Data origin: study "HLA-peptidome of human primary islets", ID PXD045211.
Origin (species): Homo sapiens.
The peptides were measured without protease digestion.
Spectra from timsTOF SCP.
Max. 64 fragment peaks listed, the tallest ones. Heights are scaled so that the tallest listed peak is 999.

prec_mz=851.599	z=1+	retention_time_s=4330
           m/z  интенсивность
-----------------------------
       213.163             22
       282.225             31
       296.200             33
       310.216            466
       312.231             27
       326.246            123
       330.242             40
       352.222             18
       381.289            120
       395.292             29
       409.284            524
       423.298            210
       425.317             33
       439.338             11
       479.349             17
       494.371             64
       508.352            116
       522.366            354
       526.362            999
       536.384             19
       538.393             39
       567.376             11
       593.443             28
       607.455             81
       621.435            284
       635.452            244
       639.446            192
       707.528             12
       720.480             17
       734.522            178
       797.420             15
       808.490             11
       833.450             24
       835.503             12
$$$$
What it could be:
1) LVIPVVVL	very high
Formula: C43H78N8O9
Theoretical neutral mass: 850.5892 Da
Intensity explained: 76%
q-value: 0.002
Organism: Homo sapiens
Annotation: 213.163: b2, 296.200: int PVV, 310.216: int VIP, 312.231: y3-H2O, 326.246: b3, 330.242: y3, 409.284: int VIPV, 423.298: b4, 494.371: a5, 522.366: b5, 526.362: y5, 593.443: a6, 621.435: b6, 639.446: y6